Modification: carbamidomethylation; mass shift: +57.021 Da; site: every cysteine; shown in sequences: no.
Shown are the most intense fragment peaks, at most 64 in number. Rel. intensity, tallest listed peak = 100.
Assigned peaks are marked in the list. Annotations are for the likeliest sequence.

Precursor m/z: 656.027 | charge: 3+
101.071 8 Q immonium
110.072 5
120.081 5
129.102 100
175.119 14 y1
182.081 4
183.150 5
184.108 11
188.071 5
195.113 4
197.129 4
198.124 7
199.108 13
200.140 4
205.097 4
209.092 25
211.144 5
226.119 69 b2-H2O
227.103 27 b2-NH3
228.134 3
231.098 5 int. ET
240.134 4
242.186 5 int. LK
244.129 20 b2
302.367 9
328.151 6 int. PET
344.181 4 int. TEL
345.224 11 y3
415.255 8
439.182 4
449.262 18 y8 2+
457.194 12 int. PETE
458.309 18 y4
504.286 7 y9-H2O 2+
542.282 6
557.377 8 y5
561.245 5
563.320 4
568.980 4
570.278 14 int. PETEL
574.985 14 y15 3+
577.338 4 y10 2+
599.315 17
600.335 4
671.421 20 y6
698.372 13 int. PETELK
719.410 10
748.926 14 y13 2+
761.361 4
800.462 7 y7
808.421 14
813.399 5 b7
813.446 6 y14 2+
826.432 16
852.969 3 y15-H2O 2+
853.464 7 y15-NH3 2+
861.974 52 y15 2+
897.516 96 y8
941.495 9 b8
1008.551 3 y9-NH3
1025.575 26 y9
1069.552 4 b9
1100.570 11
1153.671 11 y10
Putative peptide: DKPETELKQPENVIAVR, 99%
Mods: none
Monoisotopic mass: 1965.0531 Da
Intensity explained: 62%
Residues the ladder does not order: D1-K2, T5-L7, A15-V16

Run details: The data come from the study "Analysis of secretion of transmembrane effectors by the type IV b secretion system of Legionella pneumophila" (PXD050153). Sample from Legionella pneumophila. The proteins underwent trypsin digestion. The mass spectrometer used was Q Exactive, with HCD as the fragmentation method.